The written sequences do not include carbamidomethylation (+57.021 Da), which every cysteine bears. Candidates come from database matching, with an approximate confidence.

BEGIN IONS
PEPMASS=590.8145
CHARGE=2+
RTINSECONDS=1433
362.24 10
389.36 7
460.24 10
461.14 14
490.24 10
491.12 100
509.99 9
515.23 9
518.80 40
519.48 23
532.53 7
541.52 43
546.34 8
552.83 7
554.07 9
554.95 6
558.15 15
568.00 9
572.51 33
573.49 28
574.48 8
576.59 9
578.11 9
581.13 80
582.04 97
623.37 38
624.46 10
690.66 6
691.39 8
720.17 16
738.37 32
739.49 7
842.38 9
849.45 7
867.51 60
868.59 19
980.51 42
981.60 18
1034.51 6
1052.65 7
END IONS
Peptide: VTIQ[Deamidated]DYAGGKK - very strong
Modified residues: deamidation on Q4; Molecular formula: C52H85N13O18; Theoretical neutral mass: 1179.6136 Da; Bond coverage: 8 of 10; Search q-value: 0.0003
Fragment annotation: 389.36 = y4; 460.24 = y5; 491.12 = y9²⁺; 541.52 = y10²⁺; 558.15 = b5; 582.04 = precursor-H2O²⁺; 623.37 = y6; 624.46 = y6 13C; 738.37 = y7; 739.49 = y7 13C; 867.51 = y8; 868.59 = y8 13C; 980.51 = y9; 981.60 = y9 13C; 1034.51 = b10

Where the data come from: The sample derives from Verticillium longisporum. Peptides were generated by digestion with trypsin. The instrument in this experiment was LTQ Orbitrap Velos; ions were fragmented by CID. The fragment scans are low resolution (about ±0.5 m/z).